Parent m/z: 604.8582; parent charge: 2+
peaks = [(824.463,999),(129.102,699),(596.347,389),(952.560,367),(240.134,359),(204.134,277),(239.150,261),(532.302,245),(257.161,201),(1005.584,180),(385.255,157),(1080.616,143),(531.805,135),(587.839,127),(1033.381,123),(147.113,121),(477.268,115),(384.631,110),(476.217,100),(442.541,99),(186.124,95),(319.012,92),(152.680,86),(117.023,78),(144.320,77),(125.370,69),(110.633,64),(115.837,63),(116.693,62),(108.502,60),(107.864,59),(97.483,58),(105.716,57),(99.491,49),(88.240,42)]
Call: KQKPHISSVGK (confidence 99%)
Modifications: none | Calculated monoisotopic mass: 1207.7037 Da | Precursor mass error: -1.5 ppm | Intensity explained: 76% | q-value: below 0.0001 | Precursor neutral mass: 1207.702 Da
Annotation: 824.463 = y8; 129.102 = y1-H2O; 596.347 = parent-NH3^2; 952.560 = y9; 240.134 = b2-NH3; 204.134 = y2; 239.150 = b2-H2O; 532.302 = y10-NH3^2; 257.161 = b2; 1005.584 = b9; 385.255 = b3; 1080.616 = y10; 531.805 = b10^2; 147.113 = y1; 477.268 = y5; 186.124 = y2-H2O

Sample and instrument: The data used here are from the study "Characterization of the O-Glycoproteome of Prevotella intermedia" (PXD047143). Sample: Prevotella intermedia ATCC 25611 = DSM 20706. The sample: strain: ATCC 25611. The enzyme used for digestion was trypsin. Measured on Orbitrap Fusion Lumos.